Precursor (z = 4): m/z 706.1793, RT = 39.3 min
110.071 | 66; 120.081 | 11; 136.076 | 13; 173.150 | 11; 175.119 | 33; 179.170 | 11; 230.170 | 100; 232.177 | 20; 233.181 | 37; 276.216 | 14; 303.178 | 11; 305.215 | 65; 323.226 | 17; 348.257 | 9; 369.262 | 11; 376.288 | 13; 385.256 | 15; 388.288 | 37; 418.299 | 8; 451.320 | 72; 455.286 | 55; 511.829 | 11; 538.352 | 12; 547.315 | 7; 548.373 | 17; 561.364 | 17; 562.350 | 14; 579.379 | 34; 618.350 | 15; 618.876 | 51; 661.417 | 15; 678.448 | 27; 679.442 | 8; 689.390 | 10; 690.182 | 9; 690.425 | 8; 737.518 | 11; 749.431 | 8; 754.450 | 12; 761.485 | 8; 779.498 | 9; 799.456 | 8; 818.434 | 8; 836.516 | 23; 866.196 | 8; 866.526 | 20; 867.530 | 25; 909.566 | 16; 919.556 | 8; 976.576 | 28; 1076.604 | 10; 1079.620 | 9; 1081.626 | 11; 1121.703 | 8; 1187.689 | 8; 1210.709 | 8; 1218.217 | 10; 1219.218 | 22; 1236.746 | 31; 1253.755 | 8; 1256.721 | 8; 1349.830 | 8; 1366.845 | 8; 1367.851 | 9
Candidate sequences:
  [TMTpro]-K[TMTpro]GDIVDIK[TMTpro]GM[Oxidation]GTVQK[TMTpro] 99%
Error: -0.3 ppm | Explained intensity: 42% | Measured neutral mass: 2820.688 Da | Order not fixed by the main ion series: G2-D3, K8-M10
Peaks accounted for:
451.320 → y1 +K[TMTpro]
579.379 → y2 +Q
678.448 → y3 +V
779.498 → y4 +T
836.516 → y5 +G
737.518 → b1 +[TMTpro]-K[TMTpro]
369.262 → b1(2+)
909.566 → b3 +GD
455.286 → b3(2+)
511.829 → b4(2+) +I
561.364 → b5(2+) +V
1236.746 → b6 +D
618.876 → b6(2+)
1349.830 → b7 +I
562.350 → y2-17
661.417 → y3-17
761.485 → y4-18
919.556 → y6-64
976.576 → y7-64
690.182 → prec-64(4+)
305.215 → cleaved tag

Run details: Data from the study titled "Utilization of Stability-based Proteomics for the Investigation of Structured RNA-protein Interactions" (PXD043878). The sample was prepared from Homo sapiens. Digestion protease: trypsin. Spectra from Orbitrap Exploris 480, fragmentation method HCD.